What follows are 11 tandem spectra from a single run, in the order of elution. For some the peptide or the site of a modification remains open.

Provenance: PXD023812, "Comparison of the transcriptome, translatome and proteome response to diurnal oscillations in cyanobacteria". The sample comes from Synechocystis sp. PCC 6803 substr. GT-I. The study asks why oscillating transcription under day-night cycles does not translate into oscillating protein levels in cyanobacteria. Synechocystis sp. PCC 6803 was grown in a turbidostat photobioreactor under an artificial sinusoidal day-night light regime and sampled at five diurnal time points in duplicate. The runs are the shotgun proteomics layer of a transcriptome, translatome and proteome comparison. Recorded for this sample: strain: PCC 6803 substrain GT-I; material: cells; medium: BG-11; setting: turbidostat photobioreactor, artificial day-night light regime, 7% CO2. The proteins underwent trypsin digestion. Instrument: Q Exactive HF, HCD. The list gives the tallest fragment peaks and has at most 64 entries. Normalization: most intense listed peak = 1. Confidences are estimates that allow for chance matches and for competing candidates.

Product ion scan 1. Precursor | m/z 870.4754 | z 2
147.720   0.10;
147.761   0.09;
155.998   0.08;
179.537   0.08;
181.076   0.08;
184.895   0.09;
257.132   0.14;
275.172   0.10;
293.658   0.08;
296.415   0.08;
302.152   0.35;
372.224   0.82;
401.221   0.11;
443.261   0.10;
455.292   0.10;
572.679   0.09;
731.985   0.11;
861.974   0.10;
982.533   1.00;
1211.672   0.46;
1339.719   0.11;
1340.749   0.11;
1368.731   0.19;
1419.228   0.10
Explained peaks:
y2 275.172
y3 372.224
y4 443.261
y9 982.533
y11 1211.672
y12 1339.719
b3 302.152
b4 401.221
b13 1368.731
Proposed sequence: LGMVQTKPNLSQAPQK
Probability correct: 0.90

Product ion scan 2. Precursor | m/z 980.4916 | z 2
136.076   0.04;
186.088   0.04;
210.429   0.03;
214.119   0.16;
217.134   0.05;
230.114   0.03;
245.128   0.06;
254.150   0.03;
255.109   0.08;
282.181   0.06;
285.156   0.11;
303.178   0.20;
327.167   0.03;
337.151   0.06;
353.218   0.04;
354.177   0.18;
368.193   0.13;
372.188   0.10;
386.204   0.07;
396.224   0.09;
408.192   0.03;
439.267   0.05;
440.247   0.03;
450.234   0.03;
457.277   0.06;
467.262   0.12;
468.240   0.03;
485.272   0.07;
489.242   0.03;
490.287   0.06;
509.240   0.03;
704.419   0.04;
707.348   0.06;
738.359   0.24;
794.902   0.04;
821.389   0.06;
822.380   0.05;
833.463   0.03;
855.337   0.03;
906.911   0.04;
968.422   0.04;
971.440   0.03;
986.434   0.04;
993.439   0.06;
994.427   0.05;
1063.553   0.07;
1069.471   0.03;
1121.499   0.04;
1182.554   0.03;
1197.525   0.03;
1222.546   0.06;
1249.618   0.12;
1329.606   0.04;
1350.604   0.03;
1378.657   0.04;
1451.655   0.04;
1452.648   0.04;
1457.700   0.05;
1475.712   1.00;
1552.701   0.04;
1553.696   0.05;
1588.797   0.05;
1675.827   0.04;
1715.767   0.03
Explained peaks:
y4 490.287
y6 704.419
y7 833.463
y9 1063.553
y11 1249.618
y12 1378.657
y13 1475.712
y13^2 738.359
y14 1588.797
y14^2 794.902
y15 1675.827
b2 214.119
b3 285.156
b4 372.188
b5 485.272
y13-H2O 1457.700
b4-H2O 354.177
b5-H2O 467.262
b5-NH3 468.240
a5 457.277
internal NA 186.088
internal NASL 386.204
Proposed sequence: VNASLPEGETEETITLEK
Probability correct: 0.99

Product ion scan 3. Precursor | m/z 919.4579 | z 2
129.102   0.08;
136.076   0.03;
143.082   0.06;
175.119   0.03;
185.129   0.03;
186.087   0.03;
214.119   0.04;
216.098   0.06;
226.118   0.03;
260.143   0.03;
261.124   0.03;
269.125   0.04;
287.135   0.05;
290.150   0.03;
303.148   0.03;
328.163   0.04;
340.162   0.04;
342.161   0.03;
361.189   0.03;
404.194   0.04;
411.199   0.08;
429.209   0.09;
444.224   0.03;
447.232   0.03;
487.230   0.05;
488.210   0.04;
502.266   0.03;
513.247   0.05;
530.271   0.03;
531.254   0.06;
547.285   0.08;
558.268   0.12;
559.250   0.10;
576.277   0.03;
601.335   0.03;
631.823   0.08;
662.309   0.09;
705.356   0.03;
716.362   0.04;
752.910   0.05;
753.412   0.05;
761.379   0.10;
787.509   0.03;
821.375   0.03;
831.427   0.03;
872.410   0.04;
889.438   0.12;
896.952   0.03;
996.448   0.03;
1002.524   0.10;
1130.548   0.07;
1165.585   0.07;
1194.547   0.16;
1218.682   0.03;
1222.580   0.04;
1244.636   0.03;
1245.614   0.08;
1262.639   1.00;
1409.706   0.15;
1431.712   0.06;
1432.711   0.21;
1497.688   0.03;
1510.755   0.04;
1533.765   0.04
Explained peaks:
y5 547.285
y6 662.309
y7 761.379
y8 889.438
y9 1002.524
y10 1165.585
y11 1262.639
y11^2 631.823
y12 1409.706
y12^2 705.356
y13 1510.755
b2 143.082
b3 214.119
b4 328.163
b5 429.209
b6 576.277
y1-H2O 129.102
y8-NH3 872.410
y11-H2O 1244.636
y11-NH3 1245.614
b5-H2O 411.199
b6-H2O 558.268
b6-NH3 559.250
internal AN 186.087
internal NT 216.098
internal PY 261.124
internal ANT-H2O 269.125
internal ANT 287.135
internal PYIQ 502.266
internal PYIQV 601.335
internal PYIQVD 716.362
imm(Y) 136.076
Proposed sequence: AAANTFPYIQVDNNTAK
Probability correct: 0.99

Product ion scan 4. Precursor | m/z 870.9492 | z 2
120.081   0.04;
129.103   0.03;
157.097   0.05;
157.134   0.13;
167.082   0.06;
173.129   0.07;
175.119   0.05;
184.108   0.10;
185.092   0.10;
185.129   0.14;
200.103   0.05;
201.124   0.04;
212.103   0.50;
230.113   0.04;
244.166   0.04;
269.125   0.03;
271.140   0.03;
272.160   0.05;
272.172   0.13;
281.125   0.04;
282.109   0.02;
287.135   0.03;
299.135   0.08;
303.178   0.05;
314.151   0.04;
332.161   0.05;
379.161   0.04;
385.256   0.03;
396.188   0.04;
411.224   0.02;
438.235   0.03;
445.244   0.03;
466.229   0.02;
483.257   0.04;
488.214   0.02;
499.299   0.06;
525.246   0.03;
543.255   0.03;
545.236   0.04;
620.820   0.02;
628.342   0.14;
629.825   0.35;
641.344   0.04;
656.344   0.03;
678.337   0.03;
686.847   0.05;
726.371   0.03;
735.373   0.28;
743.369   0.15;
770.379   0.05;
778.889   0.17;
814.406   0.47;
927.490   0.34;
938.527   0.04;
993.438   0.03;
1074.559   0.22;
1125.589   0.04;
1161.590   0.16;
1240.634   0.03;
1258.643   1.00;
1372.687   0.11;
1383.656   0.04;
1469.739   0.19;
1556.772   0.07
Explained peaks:
y1 175.119
y2 272.172
y3 385.256
y4 499.299
y5 628.342
y6 743.369
y9 1074.559
y10 1161.590
y11 1258.643
y11^2 629.825
y12 1372.687
y12^2 686.847
y13^2 735.373
y14 1556.772
y14^2 778.889
b2 185.129
b3 272.160
b5 483.257
b8 814.406
b9 927.490
b14 1469.739
y11-H2O 1240.634
y11-H2O^2 620.820
y12-NH3^2 678.337
y13-H2O^2 726.371
y14-NH3^2 770.379
b5-NH3 466.229
a2 157.134
a3 244.166
internal SP-CO 157.097
internal SP-H2O 167.082
internal IS-CO 173.129
internal PN-CO 184.108
internal SP 185.092
internal IS 201.124
internal PN 212.103
internal SPN-H2O 281.125
internal SPN 299.135
internal PSF-H2O 314.151
internal PSF 332.161
internal SPNP 396.188
internal PSFI 445.244
internal PNPSF 543.255
internal PNPSFI 656.344
imm(F) 120.081
Proposed sequence: AISPNPSFIADENLPR
Probability correct: 0.99

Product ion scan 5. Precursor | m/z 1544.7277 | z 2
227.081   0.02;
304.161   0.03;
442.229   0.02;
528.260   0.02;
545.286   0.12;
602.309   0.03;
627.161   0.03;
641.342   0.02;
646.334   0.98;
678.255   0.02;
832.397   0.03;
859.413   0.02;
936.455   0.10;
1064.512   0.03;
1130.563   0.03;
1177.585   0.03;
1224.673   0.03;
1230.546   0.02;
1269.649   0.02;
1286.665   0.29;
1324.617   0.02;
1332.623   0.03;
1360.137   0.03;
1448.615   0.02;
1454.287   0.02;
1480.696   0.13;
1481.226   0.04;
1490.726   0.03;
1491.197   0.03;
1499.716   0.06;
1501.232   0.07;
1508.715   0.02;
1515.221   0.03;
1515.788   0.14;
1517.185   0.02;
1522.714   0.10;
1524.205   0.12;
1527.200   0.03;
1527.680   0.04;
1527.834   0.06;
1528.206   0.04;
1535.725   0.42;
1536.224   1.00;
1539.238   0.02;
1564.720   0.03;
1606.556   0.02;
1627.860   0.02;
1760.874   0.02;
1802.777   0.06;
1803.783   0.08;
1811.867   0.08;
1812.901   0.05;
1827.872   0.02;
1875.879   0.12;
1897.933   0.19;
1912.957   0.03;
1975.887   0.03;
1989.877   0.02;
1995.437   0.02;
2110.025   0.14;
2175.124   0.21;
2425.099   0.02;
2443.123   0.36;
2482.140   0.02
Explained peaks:
y4 545.286
y5 646.334
y7 832.397
y11 1286.665
b4 442.229
b16 1802.777
b22 2443.123
y4-NH3 528.260
y17-NH3 1975.887
b22-H2O 2425.099
parent-H2O^2 1535.725
parent-NH3^2 1536.224
b16+i 1803.783
Proposed sequence: EIQAMGPLQQTQAMC(+57.02)DLANRADTPLC(+57.02)R
Probability correct: 0.60
Other possibilities: other - 0.40

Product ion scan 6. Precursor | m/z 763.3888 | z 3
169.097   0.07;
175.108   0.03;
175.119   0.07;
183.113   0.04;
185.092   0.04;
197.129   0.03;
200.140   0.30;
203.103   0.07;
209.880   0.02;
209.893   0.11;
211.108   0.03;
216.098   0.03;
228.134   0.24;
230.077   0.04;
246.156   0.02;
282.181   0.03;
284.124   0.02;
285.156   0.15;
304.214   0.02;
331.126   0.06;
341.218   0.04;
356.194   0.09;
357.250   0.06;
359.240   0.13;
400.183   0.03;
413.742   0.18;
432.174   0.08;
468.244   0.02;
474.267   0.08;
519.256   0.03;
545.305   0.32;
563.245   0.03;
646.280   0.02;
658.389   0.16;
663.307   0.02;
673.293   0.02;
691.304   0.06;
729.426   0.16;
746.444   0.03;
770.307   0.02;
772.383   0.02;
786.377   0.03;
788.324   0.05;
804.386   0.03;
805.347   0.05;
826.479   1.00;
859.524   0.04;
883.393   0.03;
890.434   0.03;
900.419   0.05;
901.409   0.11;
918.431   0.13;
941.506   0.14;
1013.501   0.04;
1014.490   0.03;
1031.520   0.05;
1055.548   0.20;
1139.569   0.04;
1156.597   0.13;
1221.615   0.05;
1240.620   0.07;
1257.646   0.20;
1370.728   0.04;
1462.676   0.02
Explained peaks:
y1 175.119
y2 246.156
y3 359.240
y4 474.267
y5 545.305
y6 658.389
y7 729.426
y8 826.479
y8^2 413.742
y9 941.506
y10 1055.548
y11 1156.597
y12 1257.646
y13 1370.728
b2 228.134
b3 285.156
b4 356.194
b5 519.256
b7 691.304
b9 805.347
b10 918.431
b11 1031.520
b15 1462.676
y11-NH3 1139.569
y12-NH3 1240.620
b2-NH3 211.108
b7-H2O 673.293
b9-NH3 788.324
b10-H2O 900.419
b10-NH3 901.409
b11-H2O 1013.501
b11-NH3 1014.490
a2 200.140
a7 663.307
a10 890.434
internal PA 169.097
internal TT-CO 175.108
internal TT-H2O 185.092
internal TT 203.103
internal TN 216.098
internal ND 230.077
internal PAI 282.181
internal DPA 284.124
internal TND 331.126
internal GGLI 341.218
internal TTND 432.174
internal PAIAD 468.244
Proposed sequence: NLGAYGDGGLITTNDPAIADLAR
Probability correct: 0.99

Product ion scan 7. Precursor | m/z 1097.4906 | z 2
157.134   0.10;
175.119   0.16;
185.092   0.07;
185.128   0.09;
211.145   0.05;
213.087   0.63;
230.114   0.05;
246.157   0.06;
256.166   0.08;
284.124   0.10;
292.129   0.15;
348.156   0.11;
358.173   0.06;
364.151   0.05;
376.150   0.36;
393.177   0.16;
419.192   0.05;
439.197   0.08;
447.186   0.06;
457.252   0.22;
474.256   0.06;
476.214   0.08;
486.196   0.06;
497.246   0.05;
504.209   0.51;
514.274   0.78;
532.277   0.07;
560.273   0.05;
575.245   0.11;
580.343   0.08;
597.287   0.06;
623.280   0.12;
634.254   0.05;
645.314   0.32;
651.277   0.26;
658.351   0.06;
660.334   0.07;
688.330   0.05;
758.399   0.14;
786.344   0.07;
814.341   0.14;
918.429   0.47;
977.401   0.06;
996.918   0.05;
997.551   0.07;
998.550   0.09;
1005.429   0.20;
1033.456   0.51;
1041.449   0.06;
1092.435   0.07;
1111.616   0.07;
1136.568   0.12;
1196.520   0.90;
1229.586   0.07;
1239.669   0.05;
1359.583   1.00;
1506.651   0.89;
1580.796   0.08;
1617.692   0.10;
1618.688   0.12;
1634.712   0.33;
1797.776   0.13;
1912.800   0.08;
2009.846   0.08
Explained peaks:
y1 175.119
y2 246.157
y4 457.252
y5 514.274
y6 645.314
y7 758.399
y8 918.429
y9 1033.456
y10 1196.520
y11 1359.583
y12 1506.651
y13 1634.712
y14 1797.776
y15 1912.800
y16 2009.846
y16^2 1005.429
b2 185.128
b5 560.273
b6 688.330
y5-NH3 497.246
y13-NH3 1617.692
y16-NH3^2 996.918
a2 157.134
a5 532.277
a6 660.334
internal PD-CO 185.092
internal PD 213.087
internal APD 284.124
internal YQ 292.129
internal PDY 376.150
internal YQF 439.197
internal APDY 447.186
internal PDYQ 504.209
internal PDYQF 651.277
internal PDYQFY 814.341
y13-NH3+i 1618.688
Proposed sequence: IAPDYQFYYDC(+57.02)LMGPNAR
Probability correct: 0.99

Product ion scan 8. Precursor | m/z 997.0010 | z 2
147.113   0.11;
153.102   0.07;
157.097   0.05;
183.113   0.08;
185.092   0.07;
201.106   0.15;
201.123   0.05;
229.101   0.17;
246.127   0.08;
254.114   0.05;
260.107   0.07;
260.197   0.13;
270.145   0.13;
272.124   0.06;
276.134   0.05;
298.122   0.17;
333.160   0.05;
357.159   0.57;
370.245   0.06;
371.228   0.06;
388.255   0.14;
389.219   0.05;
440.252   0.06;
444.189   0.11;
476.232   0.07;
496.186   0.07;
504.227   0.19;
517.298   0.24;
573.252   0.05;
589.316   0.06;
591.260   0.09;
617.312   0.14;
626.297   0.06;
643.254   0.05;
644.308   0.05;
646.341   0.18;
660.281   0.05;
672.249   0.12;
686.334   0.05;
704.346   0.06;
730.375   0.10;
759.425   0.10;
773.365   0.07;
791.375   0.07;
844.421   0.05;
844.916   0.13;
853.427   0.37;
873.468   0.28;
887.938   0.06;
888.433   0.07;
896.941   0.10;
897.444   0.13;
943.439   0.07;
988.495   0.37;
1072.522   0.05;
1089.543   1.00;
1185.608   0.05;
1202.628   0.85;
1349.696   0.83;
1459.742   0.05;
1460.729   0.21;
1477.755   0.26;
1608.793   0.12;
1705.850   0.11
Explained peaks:
y1 147.113
y2 260.197
y3 388.255
y4 517.298
y5 646.341
y6 759.425
y7 873.468
y8 988.495
y9 1089.543
y10 1202.628
y11 1349.696
y12 1477.755
y13 1608.793
y14 1705.850
y14^2 853.427
y15^2 896.941
b2 201.123
b6 644.308
b7 791.375
y3-H2O 370.245
y3-NH3 371.228
y9-NH3 1072.522
y10-NH3 1185.608
y12-H2O 1459.742
y12-NH3 1460.729
y12-H2O^2 730.375
y14-H2O^2 844.421
y14-NH3^2 844.916
y15-H2O^2 887.938
y15-NH3^2 888.433
b2-H2O 183.113
b3-H2O 270.145
b6-H2O 626.297
b7-H2O 773.365
internal SP-CO 157.097
internal SP 185.092
internal PM-CO 201.106
internal PM 229.101
internal SSP-H2O 254.114
internal MQ 260.107
internal SSP 272.124
internal QF 276.134
internal PMQ 357.159
internal QFL 389.219
internal SPMQ 444.189
internal PMQF 504.227
internal PMQFL 617.312
y15^2+i 897.444
Proposed sequence: LSSPMQFLTDNLEEQIK
Probability correct: 0.99

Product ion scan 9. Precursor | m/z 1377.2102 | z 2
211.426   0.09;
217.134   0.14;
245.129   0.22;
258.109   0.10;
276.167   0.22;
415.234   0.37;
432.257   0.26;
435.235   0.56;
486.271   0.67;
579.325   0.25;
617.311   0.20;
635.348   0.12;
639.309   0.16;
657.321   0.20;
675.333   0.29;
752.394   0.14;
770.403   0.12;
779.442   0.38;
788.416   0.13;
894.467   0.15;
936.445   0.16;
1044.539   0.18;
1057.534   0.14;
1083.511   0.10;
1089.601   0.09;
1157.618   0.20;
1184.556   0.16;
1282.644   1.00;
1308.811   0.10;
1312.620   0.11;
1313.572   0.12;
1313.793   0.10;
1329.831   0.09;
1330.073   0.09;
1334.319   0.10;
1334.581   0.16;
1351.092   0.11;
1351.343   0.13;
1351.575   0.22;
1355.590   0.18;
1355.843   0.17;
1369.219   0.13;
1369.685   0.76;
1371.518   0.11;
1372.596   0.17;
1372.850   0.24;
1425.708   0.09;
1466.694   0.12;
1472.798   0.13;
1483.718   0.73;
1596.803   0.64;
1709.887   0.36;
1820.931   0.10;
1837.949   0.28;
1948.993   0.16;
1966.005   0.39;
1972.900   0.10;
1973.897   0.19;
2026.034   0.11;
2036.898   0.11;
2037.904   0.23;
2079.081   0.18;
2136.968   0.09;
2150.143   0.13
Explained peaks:
y2 276.167
y4 432.257
y5 579.325
y7 779.442
y8 894.467
y9 1057.534
y11 1282.644
y12 1369.685
y13 1483.718
y14 1596.803
y15 1709.887
y16 1837.949
y17 1966.005
y18 2079.081
y19 2150.143
b7 675.333
b8 788.416
b10 1044.539
b11 1157.618
y4-NH3 415.234
y13-NH3 1466.694
y16-NH3 1820.931
y17-NH3 1948.993
b3-H2O 258.109
b7-H2O 657.321
b8-H2O 770.403
Proposed sequence: SSTISQAIQQLLNSPQYDSLFGVTR
Probability correct: 0.99

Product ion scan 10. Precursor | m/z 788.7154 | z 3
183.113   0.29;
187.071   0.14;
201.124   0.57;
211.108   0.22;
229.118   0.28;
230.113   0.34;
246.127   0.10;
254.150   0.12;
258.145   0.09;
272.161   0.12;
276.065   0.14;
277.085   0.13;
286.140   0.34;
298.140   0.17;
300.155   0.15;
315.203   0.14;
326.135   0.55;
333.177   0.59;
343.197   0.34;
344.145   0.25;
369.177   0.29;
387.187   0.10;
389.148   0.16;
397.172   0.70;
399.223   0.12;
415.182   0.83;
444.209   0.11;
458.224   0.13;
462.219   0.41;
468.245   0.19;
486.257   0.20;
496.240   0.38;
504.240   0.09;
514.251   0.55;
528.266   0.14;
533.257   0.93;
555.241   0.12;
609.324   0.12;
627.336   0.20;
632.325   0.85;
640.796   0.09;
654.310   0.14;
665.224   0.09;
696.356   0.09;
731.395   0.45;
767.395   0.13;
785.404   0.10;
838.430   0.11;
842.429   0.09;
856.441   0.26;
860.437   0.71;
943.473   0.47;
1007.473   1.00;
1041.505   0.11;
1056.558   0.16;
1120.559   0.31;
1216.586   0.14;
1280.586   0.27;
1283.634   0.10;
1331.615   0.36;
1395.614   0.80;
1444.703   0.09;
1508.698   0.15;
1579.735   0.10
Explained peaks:
y3 333.177
y4 462.219
y5 533.257
y6 632.325
y7 731.395
y8 860.437
y9 1007.473
y9^2 504.240
y10 1120.559
y11 1280.586
y11^2 640.796
y12 1395.614
y13 1508.698
y14 1579.735
b2 229.118
b3 344.145
b4 415.182
b5 514.251
b6 627.336
b8 785.404
b9 856.441
y2-H2O 258.145
y4-H2O 444.209
y8-H2O 842.429
y9-CH4SO 943.473
y10-CH4SO 1056.558
y11-CH4SO 1216.586
y12-CH4SO 1331.615
y13-CH4SO 1444.703
b2-H2O 211.108
b3-H2O 326.135
b4-H2O 397.172
b5-H2O 496.240
b6-H2O 609.324
b7-H2O 696.356
b8-H2O 767.395
b9-H2O 838.430
a2 201.124
a4 387.187
a5 486.257
internal DA 187.071
internal SAA 230.113
internal ISA-H2O 254.150
internal ISA 272.161
internal DC(+57.02) 276.065
internal M(+15.99)E 277.085
internal VDA 286.140
internal AID 300.155
internal ISAA 343.197
internal IDC(+57.02) 389.148
internal DAVI 399.223
Proposed sequence: EVDAVISAAIDC(+57.02)IM(+15.99)EVVAEGEK
Probability correct: 0.99

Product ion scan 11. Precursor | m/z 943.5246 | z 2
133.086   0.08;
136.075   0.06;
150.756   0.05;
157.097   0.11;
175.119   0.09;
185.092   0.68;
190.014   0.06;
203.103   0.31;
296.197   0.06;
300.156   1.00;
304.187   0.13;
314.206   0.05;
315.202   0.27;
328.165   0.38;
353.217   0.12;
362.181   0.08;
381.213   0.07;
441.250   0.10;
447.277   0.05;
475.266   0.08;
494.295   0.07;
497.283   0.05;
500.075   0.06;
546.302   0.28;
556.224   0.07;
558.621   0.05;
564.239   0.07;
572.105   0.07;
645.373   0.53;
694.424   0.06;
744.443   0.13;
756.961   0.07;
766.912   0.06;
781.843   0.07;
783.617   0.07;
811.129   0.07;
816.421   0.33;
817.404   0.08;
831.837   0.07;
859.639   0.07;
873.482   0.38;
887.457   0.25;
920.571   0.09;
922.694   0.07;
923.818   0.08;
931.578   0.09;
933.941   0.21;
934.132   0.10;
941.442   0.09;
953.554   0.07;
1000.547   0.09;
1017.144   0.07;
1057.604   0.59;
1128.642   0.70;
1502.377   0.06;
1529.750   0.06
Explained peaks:
y2 203.103
y3 300.156
b3 362.181
b4 475.266
b5 546.302
b6 645.373
b7 744.443
b8 873.482
b10 1057.604
b11 1128.642
y2-H2O 185.092
internal ALAP 353.217
Proposed sequence: (-17.03)-QLHIAVVEALAPFTIPSP
Probability correct: 0.99